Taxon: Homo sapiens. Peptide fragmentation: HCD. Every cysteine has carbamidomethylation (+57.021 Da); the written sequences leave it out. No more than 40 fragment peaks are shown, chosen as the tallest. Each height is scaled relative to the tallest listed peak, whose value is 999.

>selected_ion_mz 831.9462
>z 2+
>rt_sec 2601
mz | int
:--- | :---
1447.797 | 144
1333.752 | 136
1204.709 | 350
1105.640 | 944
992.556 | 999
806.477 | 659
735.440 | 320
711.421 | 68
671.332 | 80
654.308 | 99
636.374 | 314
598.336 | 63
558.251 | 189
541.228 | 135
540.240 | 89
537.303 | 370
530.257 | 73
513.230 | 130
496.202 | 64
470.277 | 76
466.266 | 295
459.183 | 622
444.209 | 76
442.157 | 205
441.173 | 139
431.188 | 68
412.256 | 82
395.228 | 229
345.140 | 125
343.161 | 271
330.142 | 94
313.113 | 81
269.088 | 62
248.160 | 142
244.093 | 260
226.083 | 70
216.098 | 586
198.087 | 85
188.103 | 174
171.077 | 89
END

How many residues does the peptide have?
Residues: 15.

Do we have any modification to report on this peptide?
No, none to report.

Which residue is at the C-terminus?
K (lysine).

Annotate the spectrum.
992.556 -> y9+ | 1105.640 -> y10+ | 806.477 -> y8+ | 459.183 -> b4+ | 216.098 -> b2+ | 537.303 -> y5+ | 1204.709 -> y11+ | 735.440 -> y7+ | 636.374 -> y6+ | 466.266 -> y4+ | 343.161 -> int NEV | 244.093 -> int NE | 395.228 -> y3+ | 442.157 -> b4-NH3+ | 558.251 -> b5+ | 188.103 -> a2+ | 1447.797 -> y13+ | 248.160 -> y2+ | 441.173 -> b4-H2O+ | 1333.752 -> y12+ | 541.228 -> b5-NH3+ | 345.140 -> int TNE | 654.308 -> b6-NH3+ | 330.142 -> b3+ | 540.240 -> b5-H2O+ | 198.087 -> b2-H2O+ | 313.113 -> b3-NH3+ | 671.332 -> b6+ | 444.209 -> int TNEV | 470.277 -> int VLWA | 530.257 -> a5+ | 226.083 -> int NE-H2O | 431.188 -> a4+

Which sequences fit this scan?
#1 NTNEVLWAVVAAFTK	99%

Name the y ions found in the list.
y2, y3, y4, y5, y6, y7, y8, y9, y10, y11, y12 and y13.

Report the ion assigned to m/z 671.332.
You are looking at b6+ at m/z 671.332, which corresponds to the first 6 residues (NTNEVL), charge 1+.

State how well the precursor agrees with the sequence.
Compared with the calculated m/z (831.9461), the error amounts to +0.1 ppm.